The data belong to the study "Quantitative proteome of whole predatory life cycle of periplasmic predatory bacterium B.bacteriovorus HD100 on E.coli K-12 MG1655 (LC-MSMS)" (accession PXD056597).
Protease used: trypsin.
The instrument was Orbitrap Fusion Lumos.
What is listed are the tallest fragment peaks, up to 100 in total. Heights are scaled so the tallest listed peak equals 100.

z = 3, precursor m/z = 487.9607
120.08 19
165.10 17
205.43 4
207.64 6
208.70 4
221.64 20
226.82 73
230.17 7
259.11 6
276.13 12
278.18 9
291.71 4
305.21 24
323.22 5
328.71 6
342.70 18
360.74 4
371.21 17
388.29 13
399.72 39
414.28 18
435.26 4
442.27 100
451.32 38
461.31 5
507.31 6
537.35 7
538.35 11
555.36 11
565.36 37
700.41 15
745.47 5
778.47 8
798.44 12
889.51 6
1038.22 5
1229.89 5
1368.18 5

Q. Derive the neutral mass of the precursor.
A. It is 1460.860 Da, since (m/z − 1.00728) × 3 gives that value.

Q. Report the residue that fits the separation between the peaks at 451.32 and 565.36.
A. Observed difference: 114.04. Matching residue: asparagine (N). Residue mass: 114.04.

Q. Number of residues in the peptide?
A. 8 residues long.

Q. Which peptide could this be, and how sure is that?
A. (+304.21)-HLEGGVNK(+304.21) (prob. 0.99)

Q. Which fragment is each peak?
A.
221.64: b1²⁺
278.18: b2²⁺
305.21: intact tag
342.70: b3²⁺
371.21: b4²⁺
399.72: b5²⁺
414.28: a1
442.27: b1
451.32: y1
555.36: b2
565.36: y2
778.47: y5
798.44: b5
889.51: y6-H2O

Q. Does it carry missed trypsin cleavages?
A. Zero missed sites.

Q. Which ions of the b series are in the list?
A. b1, b2, b3, b4 and b5.

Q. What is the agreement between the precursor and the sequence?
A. The theoretical value, m/z 487.9605, yields a relative error of +0.4 ppm.